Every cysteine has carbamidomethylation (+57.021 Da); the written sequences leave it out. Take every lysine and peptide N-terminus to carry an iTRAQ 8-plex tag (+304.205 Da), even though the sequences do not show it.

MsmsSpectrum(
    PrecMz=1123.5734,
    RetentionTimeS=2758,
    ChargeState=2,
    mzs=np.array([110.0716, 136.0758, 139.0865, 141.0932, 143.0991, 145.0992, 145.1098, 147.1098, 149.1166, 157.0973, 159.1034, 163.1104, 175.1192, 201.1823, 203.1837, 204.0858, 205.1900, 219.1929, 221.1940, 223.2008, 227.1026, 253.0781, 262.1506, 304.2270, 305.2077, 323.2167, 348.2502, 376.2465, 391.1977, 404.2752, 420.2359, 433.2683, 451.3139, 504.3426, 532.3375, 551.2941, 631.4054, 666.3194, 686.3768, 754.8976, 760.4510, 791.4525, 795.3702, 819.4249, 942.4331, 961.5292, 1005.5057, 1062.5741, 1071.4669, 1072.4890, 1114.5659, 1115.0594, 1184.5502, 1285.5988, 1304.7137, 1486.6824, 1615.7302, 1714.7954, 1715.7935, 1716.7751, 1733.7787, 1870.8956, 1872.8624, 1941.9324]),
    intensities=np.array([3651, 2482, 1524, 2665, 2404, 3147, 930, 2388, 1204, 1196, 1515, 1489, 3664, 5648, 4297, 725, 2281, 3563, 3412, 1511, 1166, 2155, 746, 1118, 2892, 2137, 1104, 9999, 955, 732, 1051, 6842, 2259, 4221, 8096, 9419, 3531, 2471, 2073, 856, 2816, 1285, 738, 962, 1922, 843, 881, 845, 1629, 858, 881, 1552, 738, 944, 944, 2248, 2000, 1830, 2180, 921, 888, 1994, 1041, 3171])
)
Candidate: AGVVESNTIEFEDFQTR
Estimated confidence: 90%
PTMs: only the fixed ones; Elemental formula: C91[13C]7H152N25[15N]O34; Precursor error: +6.8 ppm; Explained intensity: 51%; Bond coverage: 13 of 16; Measured neutral mass: 2245.132 Da
Matched peaks: 175.1192 is y1, 551.2941 is y4, 666.3194 is y5, 795.3702 is y6, 942.4331 is y7, 1071.4669 is y8, 1184.5502 is y9, 1285.5988 is y10, 1486.6824 is y12, 1615.7302 is y13, 1714.7954 is y14, 1870.8956 is y16, 376.2465 is b1, 433.2683 is b2, 532.3375 is b3, 631.4054 is b4, 760.4510 is b5, 961.5292 is b7, 1062.5741 is b8, 1304.7137 is b10, 348.2502 is a1, 504.3426 is a3, 1114.5659 is precursor-H2O 2+, 1115.0594 is precursor-NH3 2+, 157.0973 is int GV, 1715.7935 is y14 13C

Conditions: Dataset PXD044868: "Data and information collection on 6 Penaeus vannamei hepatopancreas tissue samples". Sample species: Penaeus vannamei. Conditions of this sample: material: hepatopancreas; treatment: white spot syndrome virus infection; time: 12 h post infection. The protein sample was treated with trypsin for digestion. Source instrument: Q Exactive HF.